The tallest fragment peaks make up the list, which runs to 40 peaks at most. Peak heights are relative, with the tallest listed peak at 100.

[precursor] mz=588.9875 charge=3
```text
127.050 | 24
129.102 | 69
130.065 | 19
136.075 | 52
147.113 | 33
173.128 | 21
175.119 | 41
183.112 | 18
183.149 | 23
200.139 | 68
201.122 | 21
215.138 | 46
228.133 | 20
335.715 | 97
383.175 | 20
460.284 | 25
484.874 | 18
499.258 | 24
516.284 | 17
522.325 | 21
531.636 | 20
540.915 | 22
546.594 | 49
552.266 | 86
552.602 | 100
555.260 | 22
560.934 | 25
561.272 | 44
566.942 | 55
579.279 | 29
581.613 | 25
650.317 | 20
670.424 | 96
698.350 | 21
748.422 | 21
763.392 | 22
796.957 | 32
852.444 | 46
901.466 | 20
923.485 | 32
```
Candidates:
  GDPPTLLTGN[Deamidated]GAPIANKK - 65%
Precursor neutral mass: 1763.941 Da
Assigned peaks:
ion	m/z
y1-H2O	129.102
y1	147.113
y6^2	335.715
y4	460.284
int. PPTLL	522.325
y16^3	531.636
y6	670.424
y15^2	748.422
y16^2	796.957
b9	852.444

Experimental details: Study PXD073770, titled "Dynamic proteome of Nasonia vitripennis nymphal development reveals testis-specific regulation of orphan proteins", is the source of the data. Sample species: Nasonia vitripennis. Enzyme used for proteolysis: trypsin. The spectra were recorded on Q Exactive HF.